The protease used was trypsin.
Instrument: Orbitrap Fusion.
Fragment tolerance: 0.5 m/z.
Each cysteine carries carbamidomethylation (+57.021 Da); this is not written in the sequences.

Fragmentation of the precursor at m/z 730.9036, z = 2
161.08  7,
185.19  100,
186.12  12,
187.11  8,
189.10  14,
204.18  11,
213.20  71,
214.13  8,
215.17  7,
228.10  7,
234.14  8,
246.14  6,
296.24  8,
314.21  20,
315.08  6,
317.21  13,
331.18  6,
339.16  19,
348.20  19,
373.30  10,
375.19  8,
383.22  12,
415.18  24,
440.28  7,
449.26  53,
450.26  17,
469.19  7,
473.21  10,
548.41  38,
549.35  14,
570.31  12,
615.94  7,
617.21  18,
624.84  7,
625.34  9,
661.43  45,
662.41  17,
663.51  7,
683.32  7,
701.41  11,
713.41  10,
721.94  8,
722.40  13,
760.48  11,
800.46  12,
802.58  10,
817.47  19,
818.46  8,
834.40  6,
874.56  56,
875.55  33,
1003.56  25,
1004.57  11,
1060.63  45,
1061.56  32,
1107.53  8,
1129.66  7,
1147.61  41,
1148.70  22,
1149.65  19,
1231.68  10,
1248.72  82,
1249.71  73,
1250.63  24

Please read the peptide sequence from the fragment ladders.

Precursor m/z 730.9036 at 2+ works out to 1459.793 Da neutral mass.

y ladder as read from the C-terminus, with water plus a proton (19.018) as the base:
y2 234.14: +215.12 = possibly K/Q + S, or N + T
y3 348.20: +114.06 = N
y4 449.26: +101.06 = T
y5 548.41: +99.15 = V
y6 661.43: +113.02 = L/I
y7 760.48: +99.05 = V
y8 817.47: +56.99 = G
y9 874.56: +57.09 = G
y10 1003.56: +129.00 = E
y11 1060.63: +57.07 = G
y12 1147.61: +86.98 = S
y13 1248.72: +101.11 = T
Mass difference, last y ion to MH+: 212.08 = possibly D + P, or L/I + V

For the b series, read from the N-terminus and start from a proton (1.007):
b2 213.20: +212.19 = possibly D + P, or L/I + V
b3 314.21: +101.01 = T
b? 701.41: +387.20 = residues left unassigned
b? 800.46: +99.05 = V

Combined: [212.19 Da]TSGEGGVLVTN[215.12 Da]. These steps give only the mass of each gap. Mass does not tell L from I, so L stands for either.

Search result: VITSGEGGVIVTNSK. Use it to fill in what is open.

Gap 212.19 -> VI (212.152)
Gap 215.12 -> SK (215.127)
The whole peptide comes to 1459.788 Da, against 1459.793 measured.

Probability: 99%
Assigned peaks:
185.19 → a2
1248.72 → y13
1249.71 → y13 13C
213.20 → b2
874.56 → y9
449.26 → y4
661.43 → y6
1060.63 → y11
1147.61 → y12
548.41 → y5
875.55 → y9 13C
1061.56 → y11 13C
1003.56 → y10
1148.70 → y12 13C
314.21 → b3
348.20 → y3
817.47 → y8
662.41 → y6 13C
450.26 → y4 13C
549.35 → y5 13C
800.46 → b9
383.22 → b4-H2O
570.31 → b6-NH3
701.41 → b8
760.48 → y7
1004.57 → y10 13C
373.30 → a4
1231.68 → y13-NH3
234.14 → y2
818.46 → y8 13C
721.94 → precursor-H2O++
296.24 → b3-H2O
615.94 → y13-H2O++
624.84 → y13++
440.28 → b5-H2O
683.32 → b8-H2O
1129.66 → y12-H2O
331.18 → y3-NH3